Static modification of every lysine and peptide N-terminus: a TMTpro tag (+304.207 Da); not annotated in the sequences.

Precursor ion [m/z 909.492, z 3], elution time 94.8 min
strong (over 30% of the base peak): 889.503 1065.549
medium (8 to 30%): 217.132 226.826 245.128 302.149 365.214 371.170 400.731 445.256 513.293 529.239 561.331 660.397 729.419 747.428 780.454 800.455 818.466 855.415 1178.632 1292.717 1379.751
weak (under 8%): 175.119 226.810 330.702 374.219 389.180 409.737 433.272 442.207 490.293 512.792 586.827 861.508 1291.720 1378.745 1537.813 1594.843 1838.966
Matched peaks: y1 (175.119); internal PF-CO (217.132); internal PF (245.128); internal PFG (302.149); internal PFGS (389.180); b1 (433.272); b2 (490.293); b3 (561.331); b4 (660.397); b5-H2O (729.419); b5 (747.428); b6-H2O (800.455); b6 (818.466); y6 (855.415); a7 (861.508); b7 (889.503); y8 (1065.549); y9 (1178.632); y10 (1291.720); y10+i (1292.717); y11 (1378.745)
What it could be:
1) QGAVSAAPFGSASILPISWMYIR (prob. 0.99)
Chemical formula: C120[13C]7H197N29[15N]2O33S; Monoisotopic mass: 2725.4586 Da; Share of listed intensity explained: 67%; Bond coverage: 13 of 22; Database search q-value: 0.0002; Neutral mass: 2725.454 Da

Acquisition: The digestion used trypsin. Spectra were acquired on Orbitrap Fusion Lumos.